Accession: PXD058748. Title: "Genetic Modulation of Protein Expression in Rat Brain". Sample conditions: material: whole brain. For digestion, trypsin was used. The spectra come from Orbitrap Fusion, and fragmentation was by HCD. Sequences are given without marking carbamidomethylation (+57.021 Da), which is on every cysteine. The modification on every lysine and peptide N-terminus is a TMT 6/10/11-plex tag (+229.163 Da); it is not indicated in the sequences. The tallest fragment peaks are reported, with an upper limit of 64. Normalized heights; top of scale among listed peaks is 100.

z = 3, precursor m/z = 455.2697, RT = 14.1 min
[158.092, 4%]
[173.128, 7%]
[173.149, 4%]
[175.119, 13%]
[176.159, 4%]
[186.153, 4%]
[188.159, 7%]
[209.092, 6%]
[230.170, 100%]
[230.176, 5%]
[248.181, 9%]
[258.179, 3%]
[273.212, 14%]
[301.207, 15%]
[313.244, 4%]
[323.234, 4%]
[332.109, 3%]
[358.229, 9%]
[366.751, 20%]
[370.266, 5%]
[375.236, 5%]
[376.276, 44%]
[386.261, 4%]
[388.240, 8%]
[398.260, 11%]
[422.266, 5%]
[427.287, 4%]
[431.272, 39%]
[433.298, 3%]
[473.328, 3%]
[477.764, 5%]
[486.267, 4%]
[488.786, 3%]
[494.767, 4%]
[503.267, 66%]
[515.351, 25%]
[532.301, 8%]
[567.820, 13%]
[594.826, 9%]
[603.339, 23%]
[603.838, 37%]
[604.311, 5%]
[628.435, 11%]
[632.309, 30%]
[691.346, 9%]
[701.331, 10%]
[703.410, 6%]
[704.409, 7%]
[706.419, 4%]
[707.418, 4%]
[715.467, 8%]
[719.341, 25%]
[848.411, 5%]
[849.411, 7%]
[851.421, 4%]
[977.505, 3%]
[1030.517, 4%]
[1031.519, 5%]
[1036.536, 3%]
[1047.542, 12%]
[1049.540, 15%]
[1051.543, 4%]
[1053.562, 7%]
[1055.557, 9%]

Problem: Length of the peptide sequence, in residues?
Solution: Peptide length = 8 residues.

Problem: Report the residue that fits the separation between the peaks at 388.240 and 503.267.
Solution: The interval measures 115.027 and matches aspartate (D), residue mass 115.027.

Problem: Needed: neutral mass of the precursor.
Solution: A neutral mass of 1362.787 Da follows from (m/z − 1.00728) × 3.

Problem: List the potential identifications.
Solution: {"ASDESLRK": "confident"}

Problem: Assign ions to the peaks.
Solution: 230.170 = cleaved tag, 258.179 = y(2)-NH3++, 273.212 = a(1), 301.207 = b(1), 323.234 = y(3)++, 332.109 = int. SDE, 366.751 = y(4)++, 376.276 = y(1), 388.240 = b(2), 422.266 = y(5)-H2O++, 431.272 = y(5)++, 486.267 = int. ESLR, 488.786 = y(6)++, 494.767 = b(7)++, 503.267 = b(3), 515.351 = y(2)-NH3, 532.301 = y(7)++, 604.311 = a(4), 628.435 = y(3)-NH3, 632.309 = b(4), 691.346 = a(5), 701.331 = b(5)-H2O, 715.467 = y(4)-NH3, 719.341 = b(5)